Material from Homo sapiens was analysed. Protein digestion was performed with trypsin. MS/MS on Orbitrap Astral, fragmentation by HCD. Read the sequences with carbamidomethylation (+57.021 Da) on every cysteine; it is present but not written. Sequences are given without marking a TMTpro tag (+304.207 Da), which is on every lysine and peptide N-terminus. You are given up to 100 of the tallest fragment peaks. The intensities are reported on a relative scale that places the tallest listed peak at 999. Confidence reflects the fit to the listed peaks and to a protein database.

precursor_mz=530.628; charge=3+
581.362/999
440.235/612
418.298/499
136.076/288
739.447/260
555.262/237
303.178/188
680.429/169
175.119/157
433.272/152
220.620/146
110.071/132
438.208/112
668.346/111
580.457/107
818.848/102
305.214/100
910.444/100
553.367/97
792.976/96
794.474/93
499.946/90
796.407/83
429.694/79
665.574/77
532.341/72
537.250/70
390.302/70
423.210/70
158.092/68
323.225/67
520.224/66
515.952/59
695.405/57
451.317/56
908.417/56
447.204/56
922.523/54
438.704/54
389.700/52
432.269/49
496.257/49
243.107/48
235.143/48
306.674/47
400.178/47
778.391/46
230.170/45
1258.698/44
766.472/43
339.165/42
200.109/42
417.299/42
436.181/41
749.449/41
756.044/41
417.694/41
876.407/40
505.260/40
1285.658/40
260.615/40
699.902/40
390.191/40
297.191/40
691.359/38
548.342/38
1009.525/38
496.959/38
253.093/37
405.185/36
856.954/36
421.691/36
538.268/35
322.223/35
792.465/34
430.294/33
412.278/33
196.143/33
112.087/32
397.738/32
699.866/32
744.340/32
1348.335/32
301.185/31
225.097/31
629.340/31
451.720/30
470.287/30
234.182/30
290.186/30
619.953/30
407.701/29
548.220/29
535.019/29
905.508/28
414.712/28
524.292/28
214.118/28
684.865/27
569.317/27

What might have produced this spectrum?
LYVNQLDHGAR, secure, 99%

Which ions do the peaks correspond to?
581.362 b2
440.235 y4
418.298 b1
136.076 immonium Y
555.262 y5
303.178 y3
680.429 b3
175.119 y1
220.620 y4++
110.071 immonium H
668.346 y6
305.214 tag ion
910.444 y8
553.367 a2
794.474 b4
796.407 y7
537.250 y5-H2O
390.302 a1
423.210 y4-NH3
158.092 y1-NH3
922.523 b5
389.700 y7-H2O++
496.257 y9-H2O++
243.107 int(NQ)
778.391 y7-H2O
766.472 a4
505.260 y9++
390.191 y7-NH3++
1009.525 y9
253.093 int(DH)
112.087 immonium R-NH3
699.866 b10-NH3++
225.097 int(DH-CO)
905.508 b5-NH3
214.118 int(VN)

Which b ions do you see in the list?
b1, b2, b3, b4 and b5.

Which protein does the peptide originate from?
Isoform 10 of Dystrobrevin alpha (DTNA, Q9Y4J8-10), residues 64 to 74.

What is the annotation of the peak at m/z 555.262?
Assignment for m/z 555.262: y5, i.e. the last 5 residues (DHGAR), charge 1+.